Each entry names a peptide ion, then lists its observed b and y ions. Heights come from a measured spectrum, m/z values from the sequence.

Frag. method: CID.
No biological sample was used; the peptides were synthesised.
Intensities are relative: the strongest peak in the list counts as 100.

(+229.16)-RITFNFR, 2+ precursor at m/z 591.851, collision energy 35
175.119 2 y1+
322.187 1 y2+
342.677 1 y5++
374.239 1 b4++
386.271 5 b1+
399.219 1 y6++
431.261 3 b5++
436.230 1 y3+
499.355 1 b2+
504.795 7 b6++
583.299 100 y4+
600.403 1 b3+
684.346 3 y5+
747.471 1 b4+
797.430 13 y6+
861.514 3 b5+
1008.583 8 b6+

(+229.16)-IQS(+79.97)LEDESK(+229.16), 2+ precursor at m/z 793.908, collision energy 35
343.254 37 b1+
376.276 64 y1+
463.308 42 y2+
471.313 32 b2+
475.256 4 y6++
558.755 11 y7++
592.350 100 y3+
622.784 16 y8++
638.311 14 b3+
707.377 49 y4+
751.395 23 b4+
836.420 40 y5+
880.438 22 b5+
949.504 68 y6+
995.465 44 b6+
1116.502 15 y7+
1124.507 15 b7+
1211.539 20 b8+
1244.561 3 y8+

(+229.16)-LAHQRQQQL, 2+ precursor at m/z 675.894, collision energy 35
336.693 2 y5++
340.208 2 b4++
343.254 29 b1+
400.722 3 y6++
414.291 27 b2+
418.259 6 b5++
469.252 3 y7++
482.288 8 b6++
516.278 5 y4+
546.317 59 b7++
551.350 18 b3+
610.346 100 b8++
672.379 2 y5+
679.409 3 b4+
800.437 17 y6+
835.510 11 b5+
937.496 35 y7+
963.569 6 b6+
1008.533 39 y8+
1091.627 5 b7+

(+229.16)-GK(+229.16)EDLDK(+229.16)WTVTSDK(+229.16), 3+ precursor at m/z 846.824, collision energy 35
287.192 3 b1+
376.276 39 y1+
387.250 1 b3++
444.763 10 b4++
491.303 5 y2+
501.305 1 b5++
558.819 20 b6++
578.335 7 y3+
644.450 2 b2+
679.382 17 y4+
711.922 88 y8++
737.448 18 b7++
769.435 6 y9++
773.492 6 b3+
778.451 12 y5+
825.977 36 y10++
830.487 15 b8++
879.498 13 y6+
881.011 12 b9++
883.490 7 y11++
888.519 36 b4+
930.545 13 b10++
948.012 3 y12++
981.069 11 b11++
1001.603 3 b5+
1024.585 4 b12++
1065.578 12 y7+
1082.099 100 b13++
1116.630 60 b6+
1126.641 1 y13++
1422.836 7 y8+
1537.863 3 y9+
1650.947 3 y10+

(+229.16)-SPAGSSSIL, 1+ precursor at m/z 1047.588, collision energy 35
317.202 5 b1+
414.255 1 b2+
485.292 11 b3+
542.314 7 b4+
629.346 17 b5+
716.378 16 b6+
731.393 46 y8+
803.410 60 b7+
916.494 100 b8+

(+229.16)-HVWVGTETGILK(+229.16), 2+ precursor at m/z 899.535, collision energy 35
367.229 38 b1+
376.276 34 y1+
466.298 54 b2+
489.360 24 y2+
570.306 4 b8++
573.850 3 y9++
598.817 3 b9++
602.444 4 y3+
652.377 49 b3+
655.359 1 b10++
659.465 14 y4+
716.424 1 y11++
751.445 60 b4+
760.513 36 y5+
808.467 13 b5+
889.556 21 y6+
909.514 3 b6+
990.603 14 y7+
1038.557 20 b7+
1047.625 100 y8+
1139.605 6 b8+
1146.693 46 y9+
1196.626 6 b9+
1309.710 19 b10+
1332.772 89 y10+
1422.794 19 b11+
1431.841 38 y11+

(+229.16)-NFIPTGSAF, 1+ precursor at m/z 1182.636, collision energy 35
344.213 6 b1+
491.282 45 b2+
579.277 12 y6+
604.366 100 b3+
692.361 3 y7+
701.418 2 b4+
802.466 8 b5+
859.488 7 b6+
946.520 21 b7+
1017.557 28 b8+

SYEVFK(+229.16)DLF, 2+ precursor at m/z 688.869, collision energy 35
251.103 4 b2+
279.170 3 y2+
376.231 6 y4++
380.145 9 b3+
394.197 4 y3+
449.765 5 y5++
479.214 11 b4+
492.274 3 b6++
499.300 5 y6++
549.787 11 b7++
563.821 10 y7++
606.329 100 b8++
626.282 7 b5+
645.353 17 y8++
751.455 9 y4+
898.524 17 y5+
983.540 10 b6+
997.592 8 y6+
1098.567 6 b7+
1126.635 2 y7+
1211.651 1 b8+

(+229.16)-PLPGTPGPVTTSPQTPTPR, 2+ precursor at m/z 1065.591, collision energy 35
440.307 48 b2+
470.272 6 y4+
537.360 2 b3+
543.283 2 y10++
571.320 5 y5+
592.817 5 y11++
594.381 8 b4+
641.344 3 y12++
669.854 3 y13++
695.429 35 b5+
699.378 5 y6+
718.381 9 y14++
792.482 6 b6+
796.431 23 y7+
797.415 6 y16++
845.942 17 y17++
849.503 8 b7+
883.463 14 y8+
902.484 5 y18++
946.556 6 b8+
984.511 17 y9+
1045.624 14 b9+
1085.559 15 y10+
1146.672 6 b10+
1184.627 3 y11+
1247.720 6 b11+
1281.680 11 y12+
1334.752 9 b12+
1338.701 6 y13+
1435.754 100 y14+
1536.802 5 y15+
1559.863 6 b14+
1593.823 8 y16+
1660.911 3 b15+
1690.876 91 y17+
1803.960 2 y18+
1956.064 3 b18+

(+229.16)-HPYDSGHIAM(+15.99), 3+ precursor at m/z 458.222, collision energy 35
166.053 17 y1+
232.645 6 b2++
237.090 17 y2+
314.176 8 b3++
350.174 6 y3+
367.229 67 b1+
371.690 14 b4++
373.661 2 y7++
415.206 11 b5++
443.716 11 b6++
503.719 100 y9++
512.246 52 b7++
544.255 2 y5+
568.788 25 b8++
604.307 45 b9++
631.287 8 y6+
742.372 3 b4+
746.314 20 y7+
886.426 3 b6+
909.377 2 y8+

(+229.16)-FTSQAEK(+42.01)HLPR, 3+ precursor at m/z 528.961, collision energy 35
175.119 21 y1+
261.661 18 y4++
272.172 66 y2+
346.714 39 y5++
377.239 6 b1+
385.256 51 y3+
411.235 9 y6++
446.754 11 y7++
478.286 12 b2+
510.783 6 y8++
522.315 49 y4+
532.285 3 b7++
554.299 2 y9++
565.318 17 b3+
600.814 100 b8++
604.823 6 y10++
657.356 63 b9++
692.420 39 y5+
693.377 49 b4+
705.883 90 b10++
764.414 22 b5+
821.463 22 y6+
892.500 18 y7+
893.457 35 b6+
1063.562 26 b7+

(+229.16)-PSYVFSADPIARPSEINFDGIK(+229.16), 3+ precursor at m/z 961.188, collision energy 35
376.276 3 y1+
546.381 15 y3+
577.318 3 b3+
676.387 4 b4+
767.417 2 b12++
823.455 3 b5+
893.507 100 y14++
910.487 2 b6+
922.520 1 y6+
923.980 2 b15++
981.524 1 b7+
1035.604 2 y7+
1037.544 1 b17++
1096.551 42 b8+
1103.589 3 y18++
1153.123 1 y19++
1168.592 19 b19++
1234.655 1 y20++
1253.644 2 b21++
1348.731 3 y10+

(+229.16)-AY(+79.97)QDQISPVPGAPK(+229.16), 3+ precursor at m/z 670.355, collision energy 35
237.168 1 y2++
272.686 2 y3++
301.207 4 b1+
349.724 88 y5++
376.276 32 y1+
399.258 2 y6++
447.784 40 y7++
473.328 88 y2+
491.300 28 y8++
544.237 11 b2+
547.842 6 y9++
601.387 11 y4+
611.871 8 y10++
698.440 100 y5+
733.414 8 y12++
787.323 3 b4+
797.508 5 y6+
894.561 13 y7+
915.381 5 b5+
981.593 5 y8+
1028.465 29 b6+
1094.677 1 y9+
1115.497 25 b7+
1311.618 34 b9+